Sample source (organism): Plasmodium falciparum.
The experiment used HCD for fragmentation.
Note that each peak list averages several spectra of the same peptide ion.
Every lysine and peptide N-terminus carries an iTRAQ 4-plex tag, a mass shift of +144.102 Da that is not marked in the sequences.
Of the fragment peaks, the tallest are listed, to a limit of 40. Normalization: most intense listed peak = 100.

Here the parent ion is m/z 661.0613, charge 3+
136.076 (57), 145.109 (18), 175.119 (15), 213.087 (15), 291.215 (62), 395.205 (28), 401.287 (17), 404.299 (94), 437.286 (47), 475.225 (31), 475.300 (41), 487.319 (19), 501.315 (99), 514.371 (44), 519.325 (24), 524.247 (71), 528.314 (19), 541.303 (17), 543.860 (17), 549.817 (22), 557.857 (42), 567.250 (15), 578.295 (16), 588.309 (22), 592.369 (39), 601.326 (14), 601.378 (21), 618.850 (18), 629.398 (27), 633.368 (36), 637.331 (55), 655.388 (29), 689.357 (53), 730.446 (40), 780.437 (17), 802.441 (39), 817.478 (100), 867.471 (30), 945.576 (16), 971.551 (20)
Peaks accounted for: whole tag 145.109, y(1) 291.215, y(2) 404.299, b(5)^2 437.286, b(6)^2 501.315, y(3) 519.325, b(7)^2 557.857, b(8)-H2O^2 592.369, b(8)^2 601.378, y(4) 633.368, p-NH3^3 655.388, y(5) 780.437, y(6) 867.471
Proposed sequence: TLKLEQLSFNDLK [confident, 99%]
Elemental formula: C82[13C]9H153N20[15N]3O25; Share of listed intensity explained: 40%; Stretches of unproven order: T1-E5